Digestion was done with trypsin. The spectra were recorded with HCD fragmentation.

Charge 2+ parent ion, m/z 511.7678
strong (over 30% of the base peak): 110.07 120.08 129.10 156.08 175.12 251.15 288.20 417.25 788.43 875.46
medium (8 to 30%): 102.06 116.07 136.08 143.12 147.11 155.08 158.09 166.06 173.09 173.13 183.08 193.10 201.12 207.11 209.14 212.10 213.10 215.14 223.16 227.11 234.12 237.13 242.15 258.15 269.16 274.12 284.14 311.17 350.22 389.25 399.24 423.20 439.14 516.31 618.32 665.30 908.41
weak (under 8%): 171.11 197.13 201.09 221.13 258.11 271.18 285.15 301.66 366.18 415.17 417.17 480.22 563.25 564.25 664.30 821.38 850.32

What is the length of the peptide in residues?
9 amino acid residues.

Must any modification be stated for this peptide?
No.

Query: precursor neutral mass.
Mass (neutral) 1021.521 Da, computed as (m/z − 1.00728) × 2.

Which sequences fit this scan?
FSGLNDTIR [99%]

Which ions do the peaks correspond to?
immonium F: 120.08
y1-NH3: 158.09
y1: 175.12
a2: 207.11
int(SGL): 258.15
y2-NH3: 271.18
b3-H2O: 274.12
int(GLN): 285.15
y2: 288.20
y3: 389.25
y5: 618.32
y7: 788.43
y8: 875.46

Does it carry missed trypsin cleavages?
Zero.

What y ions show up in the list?
y1, y2, y3, y5, y7 and y8.